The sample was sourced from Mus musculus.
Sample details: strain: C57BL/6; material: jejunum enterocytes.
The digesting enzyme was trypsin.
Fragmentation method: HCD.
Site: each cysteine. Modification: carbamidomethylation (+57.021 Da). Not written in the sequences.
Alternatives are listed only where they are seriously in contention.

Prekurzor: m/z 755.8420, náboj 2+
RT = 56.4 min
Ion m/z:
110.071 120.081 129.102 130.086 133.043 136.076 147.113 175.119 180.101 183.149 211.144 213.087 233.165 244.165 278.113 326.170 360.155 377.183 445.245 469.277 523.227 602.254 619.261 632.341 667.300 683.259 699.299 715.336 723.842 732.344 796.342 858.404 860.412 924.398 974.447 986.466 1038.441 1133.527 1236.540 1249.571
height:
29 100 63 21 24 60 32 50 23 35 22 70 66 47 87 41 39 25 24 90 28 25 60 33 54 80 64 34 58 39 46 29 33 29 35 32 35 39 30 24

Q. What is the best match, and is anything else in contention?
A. LPDFNQICSNM(ox)R 0.99

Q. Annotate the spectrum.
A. 120.08 imm(F) | 133.04 imm(C(cam)) | 175.12 y1 | 183.15 a2 | 211.14 b2 | 326.17 b3 | 360.16 int. PDF | 523.23 y4 | 602.25 int. PDFNQ | 619.26 y5-CH4SO | 667.30 y11-CH4SO²⁺ | 683.26 y5 | 699.30 y11²⁺ | 715.34 b6 | 723.84 precursor-CH4SO²⁺ | 732.34 y6-CH4SO | 796.34 y6 | 924.40 y7 | 974.45 y8-CH4SO | 1038.44 y8 | 1236.54 y10-CH4SO

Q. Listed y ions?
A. y1, y4, y5, y6, y7, y8 and y11.